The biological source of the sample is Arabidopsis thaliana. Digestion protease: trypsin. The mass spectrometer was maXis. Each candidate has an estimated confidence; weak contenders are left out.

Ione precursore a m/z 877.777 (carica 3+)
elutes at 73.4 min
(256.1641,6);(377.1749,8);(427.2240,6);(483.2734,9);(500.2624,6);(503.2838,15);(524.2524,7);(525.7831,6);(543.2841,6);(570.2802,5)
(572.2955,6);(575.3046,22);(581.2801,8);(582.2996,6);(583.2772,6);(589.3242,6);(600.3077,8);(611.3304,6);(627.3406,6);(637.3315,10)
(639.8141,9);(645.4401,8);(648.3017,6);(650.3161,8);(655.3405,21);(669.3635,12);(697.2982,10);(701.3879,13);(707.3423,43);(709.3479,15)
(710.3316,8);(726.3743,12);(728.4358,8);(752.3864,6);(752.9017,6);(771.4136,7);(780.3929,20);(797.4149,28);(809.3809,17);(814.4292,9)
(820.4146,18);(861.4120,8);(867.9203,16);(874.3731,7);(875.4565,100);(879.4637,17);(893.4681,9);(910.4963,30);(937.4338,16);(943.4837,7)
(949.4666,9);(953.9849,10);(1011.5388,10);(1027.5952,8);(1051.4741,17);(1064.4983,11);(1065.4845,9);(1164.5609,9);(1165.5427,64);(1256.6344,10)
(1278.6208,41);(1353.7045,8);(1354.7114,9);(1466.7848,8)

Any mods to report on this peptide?
Yes. Present: oxidation on M21.

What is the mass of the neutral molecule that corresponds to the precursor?
2630.309 Da. Working: subtract the proton mass 1.00728 from the m/z, then multiply by 3.

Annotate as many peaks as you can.
| m/z | ion |
|---|---|
| 256.16 | internal LAA |
| 427.22 | b4 |
| 503.28 | y4 |
| 524.25 | b5-H2O |
| 583.28 | y10++ |
| 637.33 | b6-H2O |
| 639.81 | y11++ |
| 650.32 | y5 |
| 655.34 | b6 |
| 707.34 | y6 |
| 709.35 | b7-NH3 |
| 726.37 | b7 |
| 780.39 | b8-NH3 |
| 797.41 | b8 |
| 820.41 | y7 |
| 861.41 | y16++ |
| 893.47 | b9-NH3 |
| 910.50 | b9 |
| 949.47 | y8 |
| 1011.54 | b10 |
| 1064.50 | y9 |
| 1165.54 | y10 |
| 1278.62 | y11 |
| 1353.70 | b14 |
| 1354.71 | b14 isotope |
| 1466.78 | b15 |

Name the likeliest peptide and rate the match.
  ANLQDLAALTGGEVITDELGM[Oxidation]NLEK	secure